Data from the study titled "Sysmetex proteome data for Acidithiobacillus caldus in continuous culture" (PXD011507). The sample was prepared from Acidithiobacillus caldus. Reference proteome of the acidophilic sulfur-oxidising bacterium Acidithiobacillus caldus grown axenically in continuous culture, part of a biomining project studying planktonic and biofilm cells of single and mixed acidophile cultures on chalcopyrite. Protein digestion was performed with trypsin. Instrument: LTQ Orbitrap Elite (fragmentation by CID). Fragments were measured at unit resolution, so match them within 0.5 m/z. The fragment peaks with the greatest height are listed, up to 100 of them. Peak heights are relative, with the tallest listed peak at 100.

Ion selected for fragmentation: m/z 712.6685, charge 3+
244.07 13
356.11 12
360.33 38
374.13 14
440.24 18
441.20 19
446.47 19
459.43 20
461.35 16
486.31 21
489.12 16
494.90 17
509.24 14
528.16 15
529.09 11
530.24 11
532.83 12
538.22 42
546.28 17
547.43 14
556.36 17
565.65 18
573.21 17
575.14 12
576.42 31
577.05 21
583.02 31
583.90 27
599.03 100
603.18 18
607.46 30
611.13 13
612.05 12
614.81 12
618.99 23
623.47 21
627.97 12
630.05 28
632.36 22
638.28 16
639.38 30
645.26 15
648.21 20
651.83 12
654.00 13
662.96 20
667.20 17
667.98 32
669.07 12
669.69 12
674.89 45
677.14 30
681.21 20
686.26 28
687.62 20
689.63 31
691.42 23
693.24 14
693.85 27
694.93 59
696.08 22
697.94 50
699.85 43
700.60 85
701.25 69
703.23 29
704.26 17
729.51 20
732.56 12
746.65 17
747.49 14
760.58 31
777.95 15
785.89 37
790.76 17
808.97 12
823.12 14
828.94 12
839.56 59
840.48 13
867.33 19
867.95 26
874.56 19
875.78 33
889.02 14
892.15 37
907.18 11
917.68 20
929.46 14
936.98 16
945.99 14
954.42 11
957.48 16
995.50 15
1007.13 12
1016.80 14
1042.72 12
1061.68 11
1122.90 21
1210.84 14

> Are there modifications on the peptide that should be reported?
Modifications to report: none.

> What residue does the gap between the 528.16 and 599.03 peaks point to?
Peak-to-peak difference 70.87; matches alanine (A), residue mass 71.04.

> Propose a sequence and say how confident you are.
1) HDFGAAFQNSSGGDTNAVNVK 0.99

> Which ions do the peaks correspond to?
y3 at 360.33 | y4 or y9^2 at 459.43 | b9^2 at 494.90 | b5 at 528.16 | y5 at 530.24 | b10^2 at 538.22 | b6 at 599.03 | b17^2 at 839.56 | b18^2 at 889.02 | b19^2 at 945.99 | b20^2 at 995.50

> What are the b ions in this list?
b5, b6, b9, b10, b17, b18, b19 and b20.

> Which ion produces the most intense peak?
m/z 599.03 represents b6, namely the first 6 residues (HDFGAA), charge 1+.